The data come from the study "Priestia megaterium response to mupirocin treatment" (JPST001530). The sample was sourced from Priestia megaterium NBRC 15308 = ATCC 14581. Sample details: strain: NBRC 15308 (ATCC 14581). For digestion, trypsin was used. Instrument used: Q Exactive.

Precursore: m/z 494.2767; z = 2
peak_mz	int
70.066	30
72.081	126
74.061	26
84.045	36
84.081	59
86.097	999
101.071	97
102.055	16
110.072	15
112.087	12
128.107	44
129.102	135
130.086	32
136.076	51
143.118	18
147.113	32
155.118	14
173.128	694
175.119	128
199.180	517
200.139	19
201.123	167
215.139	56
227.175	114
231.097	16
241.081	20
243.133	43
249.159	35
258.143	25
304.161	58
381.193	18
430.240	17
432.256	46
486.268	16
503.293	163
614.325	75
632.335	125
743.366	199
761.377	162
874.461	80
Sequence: LLEEAKER [near certain]
PTMs: none; Elemental formula: C42H74N12O15; Calculated monoisotopic mass: 986.5397 Da; Matched intensity: 65%; Protein match: Threonine--tRNA ligase (thrS, A0A0B6AR13); Protein's organism: Priestia megaterium; Neutral mass: 986.539 Da
Fragment ions: 175.119 is y1 +R; 304.161 is y2 +E; 432.256 is y3 +K; 503.293 is y4 +A; 632.335 is y5 +E; 761.377 is y6 +E; 381.193 is y6++; 874.461 is y7 +L; 227.175 is b2 +LL; 486.268 is y4-NH3; 614.325 is y5-H2O; 743.366 is y6-H2O; 199.180 is a2; 200.139 is internal AK; 215.139 is internal LE-CO; 243.133 is internal LE; 258.143 is internal KE; 84.045 is imm E-H2O; 84.081 is imm K-NH3; 86.097 is imm L/I; 102.055 is imm E; 112.087 is imm R-NH3